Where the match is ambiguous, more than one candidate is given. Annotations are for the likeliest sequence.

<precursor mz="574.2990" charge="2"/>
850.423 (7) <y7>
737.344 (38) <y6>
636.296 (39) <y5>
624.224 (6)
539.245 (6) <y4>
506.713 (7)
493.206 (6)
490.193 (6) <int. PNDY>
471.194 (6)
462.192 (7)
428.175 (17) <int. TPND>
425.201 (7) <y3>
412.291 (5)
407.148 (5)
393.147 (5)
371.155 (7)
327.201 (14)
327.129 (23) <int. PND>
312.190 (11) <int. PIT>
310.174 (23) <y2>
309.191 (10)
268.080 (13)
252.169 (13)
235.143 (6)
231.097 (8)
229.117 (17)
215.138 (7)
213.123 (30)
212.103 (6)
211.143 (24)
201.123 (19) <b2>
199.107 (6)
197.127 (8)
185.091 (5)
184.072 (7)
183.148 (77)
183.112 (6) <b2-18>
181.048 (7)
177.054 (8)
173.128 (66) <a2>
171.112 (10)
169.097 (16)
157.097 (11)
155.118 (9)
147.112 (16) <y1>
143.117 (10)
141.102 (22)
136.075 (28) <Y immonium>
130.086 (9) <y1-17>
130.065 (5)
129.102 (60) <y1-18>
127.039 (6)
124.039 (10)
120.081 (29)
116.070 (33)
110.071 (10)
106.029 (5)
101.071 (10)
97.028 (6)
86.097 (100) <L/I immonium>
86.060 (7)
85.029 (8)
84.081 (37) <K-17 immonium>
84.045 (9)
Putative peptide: LSPITPNDYK
Certainty: confident
PTMs: none; Elemental formula: C52H82N12O17; Theoretical neutral mass: 1146.5921 Da; Precursor mass error: -7.5 ppm; Precursor neutral mass: 1146.583 Da; Order taken from the database: L1-S2

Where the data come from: Source organism: Aspergillus niger. Proteolysis: trypsin. Acquisition was done on Q Exactive.